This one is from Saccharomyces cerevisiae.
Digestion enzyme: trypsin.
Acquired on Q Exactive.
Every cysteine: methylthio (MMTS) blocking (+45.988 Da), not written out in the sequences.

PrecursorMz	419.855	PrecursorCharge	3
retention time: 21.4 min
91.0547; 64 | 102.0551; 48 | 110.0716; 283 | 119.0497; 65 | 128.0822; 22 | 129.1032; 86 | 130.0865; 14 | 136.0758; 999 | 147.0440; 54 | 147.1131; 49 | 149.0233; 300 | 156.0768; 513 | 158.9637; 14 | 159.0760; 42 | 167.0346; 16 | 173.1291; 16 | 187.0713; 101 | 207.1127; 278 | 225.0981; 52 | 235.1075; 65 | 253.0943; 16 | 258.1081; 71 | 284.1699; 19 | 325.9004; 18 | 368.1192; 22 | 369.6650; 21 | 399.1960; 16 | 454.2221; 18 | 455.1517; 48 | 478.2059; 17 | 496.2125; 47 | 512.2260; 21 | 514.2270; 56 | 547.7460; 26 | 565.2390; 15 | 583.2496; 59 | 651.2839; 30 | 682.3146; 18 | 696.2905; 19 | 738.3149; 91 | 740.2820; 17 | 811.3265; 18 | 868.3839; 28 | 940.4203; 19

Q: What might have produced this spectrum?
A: {"YAGEVSHDDKH": "high"}

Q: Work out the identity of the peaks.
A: 156.0768 -> y1, 284.1699 -> y2, 399.1960 -> y3, 514.2270 -> y4, 651.2839 -> y5, 738.3149 -> y6, 369.6650 -> y6(2+), 512.2260 -> y9(2+), 547.7460 -> y10(2+), 235.1075 -> b2, 496.2125 -> y4-18, 207.1127 -> a2, 159.0760 -> internal-GE-28, 187.0713 -> internal-GE, 225.0981 -> internal-SH, 253.0943 -> internal-HD, 258.1081 -> internal-AGE, 368.1192 -> internal-HDD, 455.1517 -> internal-SHDD, 102.0551 -> E immonium, 110.0716 -> H immonium, 136.0758 -> Y immonium

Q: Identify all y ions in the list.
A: y1, y2, y3, y4, y5, y6, y9 and y10.

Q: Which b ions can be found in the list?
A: b2.